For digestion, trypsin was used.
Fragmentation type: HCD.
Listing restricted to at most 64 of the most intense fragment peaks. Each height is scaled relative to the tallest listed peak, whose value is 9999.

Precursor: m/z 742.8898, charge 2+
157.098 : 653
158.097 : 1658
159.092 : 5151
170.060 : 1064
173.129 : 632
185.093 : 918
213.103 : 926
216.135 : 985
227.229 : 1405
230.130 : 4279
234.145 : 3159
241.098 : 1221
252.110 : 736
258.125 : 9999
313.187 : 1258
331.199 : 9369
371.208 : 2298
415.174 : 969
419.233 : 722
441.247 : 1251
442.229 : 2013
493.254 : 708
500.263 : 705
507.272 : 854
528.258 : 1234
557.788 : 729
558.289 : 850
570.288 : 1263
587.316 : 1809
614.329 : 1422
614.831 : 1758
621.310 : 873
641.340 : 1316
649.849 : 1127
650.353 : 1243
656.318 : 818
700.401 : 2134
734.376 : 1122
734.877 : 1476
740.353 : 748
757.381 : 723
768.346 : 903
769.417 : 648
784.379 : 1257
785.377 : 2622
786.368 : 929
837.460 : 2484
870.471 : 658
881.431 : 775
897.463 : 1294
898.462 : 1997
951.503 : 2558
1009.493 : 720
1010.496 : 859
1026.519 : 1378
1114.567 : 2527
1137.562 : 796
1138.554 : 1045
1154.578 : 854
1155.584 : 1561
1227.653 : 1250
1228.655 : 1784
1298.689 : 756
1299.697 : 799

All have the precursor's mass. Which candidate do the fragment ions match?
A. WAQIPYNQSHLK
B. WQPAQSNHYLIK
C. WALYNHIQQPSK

C, peptide WALYNHIQQPSK. How many b and y ions does each candidate match? 5 for A, 2 for B and 19 for C.

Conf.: high, 99%
Labelled peaks:
157.098,internal PS-CO
159.092,W immonium
185.093,internal PS
216.135,y2-H2O
230.130,a2
234.145,y2
252.110,internal NH
258.125,b2
313.187,y3-H2O
331.199,y3
371.208,b3
415.174,internal YNH
419.233,y7++
441.247,y4-H2O
442.229,y4-NH3
493.254,internal NHIQ
507.272,internal HIQQ
528.258,internal LYNH
557.788,y9++
558.289,y9++ M+1
570.288,y5-NH3
587.316,y5
614.329,y10++
614.831,y10++ M+1
641.340,y11-NH3++
649.849,y11++
650.353,y11++ M+1
700.401,y6
734.376,precursor-NH3++
734.877,precursor-NH3++ M+1
757.381,a6
768.346,b6-NH3
785.377,b6
837.460,y7
881.431,b7-NH3
898.462,b7
951.503,y8
1009.493,b8-NH3
1010.496,b8-NH3 M+1
1026.519,b8
1114.567,y9
1154.578,b9
1227.653,y10
1228.655,y10 M+1
1298.689,y11
1299.697,y11 M+1